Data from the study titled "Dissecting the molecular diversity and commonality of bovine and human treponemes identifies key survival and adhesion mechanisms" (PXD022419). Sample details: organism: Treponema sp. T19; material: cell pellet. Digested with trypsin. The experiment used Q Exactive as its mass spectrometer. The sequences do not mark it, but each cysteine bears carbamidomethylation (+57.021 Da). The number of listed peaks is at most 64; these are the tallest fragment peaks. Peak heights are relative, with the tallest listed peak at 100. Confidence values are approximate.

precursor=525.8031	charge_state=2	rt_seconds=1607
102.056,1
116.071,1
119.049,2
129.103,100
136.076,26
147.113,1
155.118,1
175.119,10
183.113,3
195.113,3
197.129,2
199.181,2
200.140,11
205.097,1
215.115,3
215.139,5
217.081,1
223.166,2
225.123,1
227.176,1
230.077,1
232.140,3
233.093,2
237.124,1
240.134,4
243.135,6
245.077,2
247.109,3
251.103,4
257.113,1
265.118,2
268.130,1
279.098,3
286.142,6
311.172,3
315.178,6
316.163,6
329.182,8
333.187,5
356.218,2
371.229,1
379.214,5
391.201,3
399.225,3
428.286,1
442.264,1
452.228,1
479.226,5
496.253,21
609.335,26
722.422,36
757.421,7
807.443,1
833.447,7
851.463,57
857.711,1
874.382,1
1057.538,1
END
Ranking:
1) AKELIYTGR - 99%
Mods: none
Calculated mass: 1049.5869 Da
Matched intensity: 61%
Bonds covered: 7 of 8
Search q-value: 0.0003
Protein: 3-hydroxybutyryl-CoA dehydratase (HMPREF9195_00257, A0AA87TFH5)
Location: 156-164
Neutral mass: 1049.592 Da
Fragment ions: immonium E at 102.06 | immonium Y at 136.08 | y1 at 175.12 | b2-NH3 at 183.11 | internal LI-CO at 199.18 | b2 at 200.14 | y2-NH3 at 215.12 | internal EL-CO at 215.14 | internal EL-H2O at 225.12 | internal LI at 227.18 | y2 at 232.14 | internal YT-CO at 237.12 | internal EL at 243.14 | internal YT-H2O at 247.11 | internal YT at 265.12 | b3-H2O at 311.17 | y3-H2O at 315.18 | y3-NH3 at 316.16 | b3 at 329.18 | y3 at 333.19 | internal ELI at 356.22 | internal KEL at 371.23 | b4 at 442.26 | y4-NH3 at 479.23 | y4 at 496.25 | y5 at 609.34 | y6 at 722.42 | y7-H2O at 833.45 | y7 at 851.46